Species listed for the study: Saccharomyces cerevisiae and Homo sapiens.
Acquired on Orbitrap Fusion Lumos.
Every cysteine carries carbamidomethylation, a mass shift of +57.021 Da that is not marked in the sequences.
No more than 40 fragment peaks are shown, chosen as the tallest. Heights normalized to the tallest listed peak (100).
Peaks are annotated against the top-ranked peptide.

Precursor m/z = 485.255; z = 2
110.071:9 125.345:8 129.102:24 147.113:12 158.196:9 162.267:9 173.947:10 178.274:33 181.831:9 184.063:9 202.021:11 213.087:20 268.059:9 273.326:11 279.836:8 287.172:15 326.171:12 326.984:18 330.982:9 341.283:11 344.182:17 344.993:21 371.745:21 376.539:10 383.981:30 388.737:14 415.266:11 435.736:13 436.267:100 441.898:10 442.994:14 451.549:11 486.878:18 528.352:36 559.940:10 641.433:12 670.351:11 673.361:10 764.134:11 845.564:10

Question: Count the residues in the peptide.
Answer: 8 residues long.

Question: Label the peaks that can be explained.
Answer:
mz,ion
436.27,p-H3PO4 2+
528.35,y5-H3PO4
129.10,y1-H2O
371.75,y7-H3PO4 2+
213.09,b2-H2O
344.18,b3
287.17,y3-H3PO4
641.43,y6-H3PO4
147.11,y1
326.17,b3-H2O
415.27,y4-H3PO4

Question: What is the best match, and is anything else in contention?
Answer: [+42.0106]-STLLKS[+79.9663]AK [0.99]

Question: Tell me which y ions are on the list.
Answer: y1.

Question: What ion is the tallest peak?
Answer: m/z 436.267 is due to p-H3PO4 2+, that is, the whole peptide after loss of phosphoric acid.